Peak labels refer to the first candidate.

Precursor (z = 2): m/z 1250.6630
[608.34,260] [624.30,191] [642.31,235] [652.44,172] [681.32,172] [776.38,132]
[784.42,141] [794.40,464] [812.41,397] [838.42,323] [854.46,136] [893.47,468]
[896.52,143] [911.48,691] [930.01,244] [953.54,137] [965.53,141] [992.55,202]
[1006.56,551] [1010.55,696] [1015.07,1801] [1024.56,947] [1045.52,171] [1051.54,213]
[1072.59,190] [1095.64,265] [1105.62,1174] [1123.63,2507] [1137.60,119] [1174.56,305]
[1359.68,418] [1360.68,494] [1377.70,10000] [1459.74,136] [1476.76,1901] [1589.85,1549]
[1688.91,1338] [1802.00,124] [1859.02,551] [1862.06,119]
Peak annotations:
608.34 y5
838.42 y7
1051.54 y9
1377.70 y12
1476.76 y13
1589.85 y14
1688.91 y15
1802.00 y16
1859.02 y17
930.01 y17²⁺
1015.07 y19²⁺
1072.59 y20²⁺
642.31 b7
812.41 b9
911.48 b10
1024.56 b11
1123.63 b12
1359.68 y12-H2O
1459.74 y13-NH3
624.30 b7-H2O
681.32 b8-H2O
794.40 b9-H2O
893.47 b10-H2O
1006.56 b11-H2O
1105.62 b12-H2O
784.42 a9
1095.64 a12
1360.68 y12-H2O isotope
Matches:
1. GGIEDGIGIVLVPTQNVTEFKEGK (prob. 90%)
Share of listed intensity explained: 92%
Bond coverage: 11 of 23
Order not shown by the fragments: G1-E4, G6-I7, P13-Q15, N16-V17, T18-E19, F20-K24

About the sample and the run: Enzyme: trypsin. Measured on LTQ Orbitrap Velos (CID).